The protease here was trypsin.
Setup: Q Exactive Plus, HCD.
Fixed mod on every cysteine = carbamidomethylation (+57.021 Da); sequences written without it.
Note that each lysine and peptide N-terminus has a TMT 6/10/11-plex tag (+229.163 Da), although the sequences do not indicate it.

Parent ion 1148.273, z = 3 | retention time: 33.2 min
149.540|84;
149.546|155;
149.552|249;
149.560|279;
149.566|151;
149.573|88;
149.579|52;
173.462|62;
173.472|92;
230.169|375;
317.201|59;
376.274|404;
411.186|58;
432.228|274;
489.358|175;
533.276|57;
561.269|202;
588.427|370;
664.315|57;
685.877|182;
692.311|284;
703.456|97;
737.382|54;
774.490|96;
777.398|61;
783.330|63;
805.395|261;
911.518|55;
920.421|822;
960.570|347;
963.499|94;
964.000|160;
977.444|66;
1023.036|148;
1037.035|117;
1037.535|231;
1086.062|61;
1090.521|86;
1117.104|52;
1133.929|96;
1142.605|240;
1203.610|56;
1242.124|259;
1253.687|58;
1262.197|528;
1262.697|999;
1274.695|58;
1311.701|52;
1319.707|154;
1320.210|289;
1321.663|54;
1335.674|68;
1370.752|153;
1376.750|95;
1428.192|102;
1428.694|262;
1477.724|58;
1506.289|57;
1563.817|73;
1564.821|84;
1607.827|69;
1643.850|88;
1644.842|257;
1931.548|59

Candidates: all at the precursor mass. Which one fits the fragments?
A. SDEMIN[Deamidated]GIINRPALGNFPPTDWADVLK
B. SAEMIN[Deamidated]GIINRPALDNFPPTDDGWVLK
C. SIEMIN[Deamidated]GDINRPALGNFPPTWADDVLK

Option A: SDEMIN[Deamidated]GIINRPALGNFPPTDWADVLK. Ion types: b and y; matched: 27 for A, 8 for B and 15 for C.

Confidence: 99%
Explained peaks: 376.274 y1; 489.358 y2; 588.427 y3; 703.456 y4; 774.490 y5; 960.570 y6; 1370.752 y10; 685.877 y10^2; 1262.197 y21^2; 1319.707 y22^2; 1506.289 y25^2; 1563.817 y26^2; 317.201 b1; 432.228 b2; 561.269 b3; 692.311 b4; 805.395 b5; 920.421 b6; 977.444 b7; 1090.521 b8; 1203.610 b9; 737.382 b11^2; 963.499 b16^2; 1037.035 b17^2; 1242.124 b21^2; 1428.192 b24^2; 1477.724 b25^2; 1253.687 y21-NH3^2; 777.398 b12-NH3^2; 533.276 a3; 664.315 a4; 1142.605 p-NH3^3; 411.186 int. PPTD; 230.169 intact tag; 964.000 b16^2 13C; 1037.535 b17^2 13C; 1262.697 y21^2 13C; 1320.210 y22^2 13C; 1428.694 b24^2 13C